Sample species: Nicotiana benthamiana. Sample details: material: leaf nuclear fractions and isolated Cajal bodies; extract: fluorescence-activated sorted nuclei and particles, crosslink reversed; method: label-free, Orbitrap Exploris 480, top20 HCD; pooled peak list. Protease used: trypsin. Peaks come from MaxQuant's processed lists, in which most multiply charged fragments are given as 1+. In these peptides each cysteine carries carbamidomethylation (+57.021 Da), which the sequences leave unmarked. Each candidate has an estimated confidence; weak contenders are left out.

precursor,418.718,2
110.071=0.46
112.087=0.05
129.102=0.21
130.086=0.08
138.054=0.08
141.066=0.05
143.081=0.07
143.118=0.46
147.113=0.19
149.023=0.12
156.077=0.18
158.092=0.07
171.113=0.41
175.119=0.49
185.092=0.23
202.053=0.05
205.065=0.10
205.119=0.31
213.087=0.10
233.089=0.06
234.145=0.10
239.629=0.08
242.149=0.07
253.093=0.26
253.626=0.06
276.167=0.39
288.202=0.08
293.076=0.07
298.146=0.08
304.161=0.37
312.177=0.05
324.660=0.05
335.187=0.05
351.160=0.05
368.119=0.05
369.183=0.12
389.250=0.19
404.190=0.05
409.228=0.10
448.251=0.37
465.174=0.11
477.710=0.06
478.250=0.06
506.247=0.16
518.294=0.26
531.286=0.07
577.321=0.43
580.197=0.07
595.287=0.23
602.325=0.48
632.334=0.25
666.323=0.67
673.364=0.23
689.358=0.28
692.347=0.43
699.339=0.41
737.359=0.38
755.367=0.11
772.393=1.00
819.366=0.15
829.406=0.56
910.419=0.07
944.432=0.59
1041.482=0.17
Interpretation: VAAM(+15.99)SVSR
P(correct): 98%
Mods: oxidation on M4
Formula: C33H61N11O12S
Theoretical neutral mass: 835.4222 Da
Backbone bonds with an ion: 5 of 7
Neutral mass: 835.421 Da
Order not shown by the fragments: S5-S7
Explained peaks: 175.119 (y1) | 448.251 (y4) | 595.287 (y5) | 298.146 (y5++) | 666.323 (y6) | 737.359 (y7) | 369.183 (y7++) | 171.113 (b2) | 242.149 (b3) | 158.092 (y1-NH3) | 531.286 (y5-CH4SO) | 602.325 (y6-CH4SO) | 324.660 (y6-H2O++) | 673.364 (y7-CH4SO) | 143.118 (a2) | 112.087 (imm(R-NH3))